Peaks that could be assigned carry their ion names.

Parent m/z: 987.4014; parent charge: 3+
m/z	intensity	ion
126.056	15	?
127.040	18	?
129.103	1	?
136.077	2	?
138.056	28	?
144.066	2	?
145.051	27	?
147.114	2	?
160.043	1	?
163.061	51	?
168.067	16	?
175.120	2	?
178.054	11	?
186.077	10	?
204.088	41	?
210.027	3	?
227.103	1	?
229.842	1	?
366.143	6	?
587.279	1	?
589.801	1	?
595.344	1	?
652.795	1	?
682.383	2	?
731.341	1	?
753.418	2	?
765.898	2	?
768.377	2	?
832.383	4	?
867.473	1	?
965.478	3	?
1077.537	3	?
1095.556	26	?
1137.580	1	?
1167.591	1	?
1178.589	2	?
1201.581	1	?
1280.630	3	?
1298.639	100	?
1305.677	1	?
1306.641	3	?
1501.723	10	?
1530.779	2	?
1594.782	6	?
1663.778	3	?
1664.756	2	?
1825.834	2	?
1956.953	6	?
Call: unassigned
Precursor neutral mass: 2959.182 Da

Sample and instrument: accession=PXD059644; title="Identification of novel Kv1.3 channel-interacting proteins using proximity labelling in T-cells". Sample species: Homo sapiens. Experimental condition: strain: Jurkat clone E6-1; material: cells; medium: RPMI-1640 with 10% FBS. The peptides come from proteins digested with trypsin. Analysis was carried out on Q Exactive. Fragment m/z values are singly charged equivalents where a charge could be assigned, and as recorded otherwise.